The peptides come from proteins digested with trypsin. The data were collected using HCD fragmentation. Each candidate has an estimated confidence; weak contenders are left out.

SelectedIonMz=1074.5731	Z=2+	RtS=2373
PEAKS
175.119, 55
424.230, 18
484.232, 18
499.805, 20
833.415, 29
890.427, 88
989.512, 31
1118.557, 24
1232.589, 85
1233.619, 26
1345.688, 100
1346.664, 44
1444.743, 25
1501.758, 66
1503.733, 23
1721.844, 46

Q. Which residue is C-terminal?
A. R, arginine.

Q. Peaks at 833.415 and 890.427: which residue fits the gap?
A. The match is glycine (G): gap 57.012, residue mass 57.021.

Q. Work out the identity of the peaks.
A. 175.12 -> y1 +R | 833.42 -> y7 | 890.43 -> y8 +G | 989.51 -> y9 +V | 1118.56 -> y10 +E | 1232.59 -> y11 +N | 1345.69 -> y12 +L | 1444.74 -> y13 +V | 1501.76 -> y14 +G | 1721.84 -> y16 +GY

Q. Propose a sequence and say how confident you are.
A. LLSLGYGVLNEVGLNNTSER (confidence 99%)

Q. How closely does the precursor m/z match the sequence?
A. Computed m/z 1074.5684, giving +4.4 ppm error.

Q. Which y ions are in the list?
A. y1, y7, y8, y9, y10, y11, y12, y13, y14 and y16.

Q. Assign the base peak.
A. It is y12 at m/z 1345.688: the last 12 residues (LNEVGLNNTSER), charge 1+.